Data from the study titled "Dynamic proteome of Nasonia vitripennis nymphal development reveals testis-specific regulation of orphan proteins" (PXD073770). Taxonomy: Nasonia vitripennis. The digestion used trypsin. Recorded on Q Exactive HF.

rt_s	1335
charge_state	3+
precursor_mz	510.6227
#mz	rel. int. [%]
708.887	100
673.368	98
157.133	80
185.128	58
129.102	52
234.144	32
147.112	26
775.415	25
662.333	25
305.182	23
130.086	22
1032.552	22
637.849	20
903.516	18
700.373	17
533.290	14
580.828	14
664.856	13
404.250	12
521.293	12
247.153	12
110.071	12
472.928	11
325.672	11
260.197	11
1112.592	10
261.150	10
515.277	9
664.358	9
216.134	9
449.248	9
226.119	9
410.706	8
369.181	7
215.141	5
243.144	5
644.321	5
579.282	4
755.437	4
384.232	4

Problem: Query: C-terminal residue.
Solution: K (lysine).

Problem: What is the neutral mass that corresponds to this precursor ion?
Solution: Taking the proton mass 1.00728 off the m/z and then multiplying by 3 gives 1528.846 Da.

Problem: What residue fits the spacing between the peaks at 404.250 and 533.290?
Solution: The spacing of 129.040 matches glutamate (E), whose residue mass is 129.043.

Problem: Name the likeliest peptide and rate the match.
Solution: LAANKEKLEEVASK - 99%

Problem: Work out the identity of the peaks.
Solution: y1-H2O = 129.10, y1-NH3 = 130.09, y1 = 147.11, a2 = 157.13, b2 = 185.13, y2-H2O = 216.13, y2 = 234.14, NK internal = 243.14, y3 = 305.18, y4 = 404.25, y12^3 = 449.25, y13^3 = 472.93, y5-H2O = 515.28, y5 = 533.29, y10^2 = 580.83, y11^2 = 637.85, y6-H2O = 644.32, y6 = 662.33, y12-H2O^2 = 664.36, y12-NH3^2 = 664.86, y12^2 = 673.37, y13-NH3^2 = 700.37, y13^2 = 708.89, b7 = 755.44, y7 = 775.42, y8 = 903.52, y9 = 1032.55